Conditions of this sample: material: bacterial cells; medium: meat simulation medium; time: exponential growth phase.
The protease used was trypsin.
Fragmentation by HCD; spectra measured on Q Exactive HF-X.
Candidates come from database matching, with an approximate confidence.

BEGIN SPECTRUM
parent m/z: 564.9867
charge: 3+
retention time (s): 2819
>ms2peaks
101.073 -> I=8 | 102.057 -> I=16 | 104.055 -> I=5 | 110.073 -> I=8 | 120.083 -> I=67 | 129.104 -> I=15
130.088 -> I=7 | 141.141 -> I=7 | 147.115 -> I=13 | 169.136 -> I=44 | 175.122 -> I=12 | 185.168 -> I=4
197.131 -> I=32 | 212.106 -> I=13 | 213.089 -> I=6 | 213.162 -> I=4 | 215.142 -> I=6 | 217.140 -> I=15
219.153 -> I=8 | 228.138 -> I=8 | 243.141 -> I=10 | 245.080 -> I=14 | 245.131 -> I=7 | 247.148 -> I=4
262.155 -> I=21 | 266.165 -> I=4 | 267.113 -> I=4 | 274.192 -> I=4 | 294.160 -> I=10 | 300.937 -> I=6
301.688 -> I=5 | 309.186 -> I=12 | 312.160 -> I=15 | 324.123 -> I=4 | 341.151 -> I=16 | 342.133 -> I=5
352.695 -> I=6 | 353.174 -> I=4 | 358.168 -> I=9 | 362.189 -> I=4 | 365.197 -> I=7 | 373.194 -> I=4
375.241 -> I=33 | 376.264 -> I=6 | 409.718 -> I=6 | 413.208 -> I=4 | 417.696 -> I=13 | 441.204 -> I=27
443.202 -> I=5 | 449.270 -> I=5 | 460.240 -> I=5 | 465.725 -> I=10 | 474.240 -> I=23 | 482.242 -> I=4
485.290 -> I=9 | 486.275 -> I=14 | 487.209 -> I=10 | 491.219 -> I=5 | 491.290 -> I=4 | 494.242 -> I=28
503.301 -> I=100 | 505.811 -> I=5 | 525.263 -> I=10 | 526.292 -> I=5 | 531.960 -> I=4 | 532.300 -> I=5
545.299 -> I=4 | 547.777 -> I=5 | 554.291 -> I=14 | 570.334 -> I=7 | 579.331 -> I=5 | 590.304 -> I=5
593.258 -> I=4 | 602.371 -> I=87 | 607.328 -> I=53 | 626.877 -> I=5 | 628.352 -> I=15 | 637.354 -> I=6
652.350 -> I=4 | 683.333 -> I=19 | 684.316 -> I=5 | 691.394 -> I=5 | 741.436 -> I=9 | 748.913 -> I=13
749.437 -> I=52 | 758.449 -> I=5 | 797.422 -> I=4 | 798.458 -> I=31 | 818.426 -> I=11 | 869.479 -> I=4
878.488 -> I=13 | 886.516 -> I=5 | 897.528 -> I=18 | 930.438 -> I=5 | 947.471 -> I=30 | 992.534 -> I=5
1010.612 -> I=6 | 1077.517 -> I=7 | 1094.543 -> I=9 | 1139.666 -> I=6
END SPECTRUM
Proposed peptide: [+26.0157]-VADEIEIVGIHDTKK - fairly confident
Modifications: an acetaldehyde adduct on the N-terminus; Precursor error: +17.0 ppm; Bonds covered: 12 of 14; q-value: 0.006; Source protein: Elongation factor Tu (tuf, A0A1D2KGU1); Protein positions: 239-253; Species: Brochothrix thermosphacta; Precursor neutral mass: 1691.938 Da; Residues whose order the peaks leave open: V1-A2, T13-K14
Peak annotations: 102.057 (immonium E); 110.073 (immonium H); 129.104 (y1-H2O); 130.088 (y1-NH3); 147.115 (y1); 169.136 (a2); 197.131 (b2); 312.160 (b3); 358.168 (internal DEI); 376.264 (y3); 413.208 (a4); 441.204 (b4); 449.270 (y8^2); 482.242 (internal HDTK); 487.209 (internal DEIE); 491.290 (y4); 505.811 (y9^2); 526.292 (a5); 554.291 (b5); 570.334 (y10^2); 626.877 (y11^2); 628.352 (y5); 683.333 (b6); 691.394 (y12^2); 741.436 (y6); 748.913 (y13^2); 798.458 (y7); 897.528 (y8); 1010.612 (y9); 1139.666 (y10)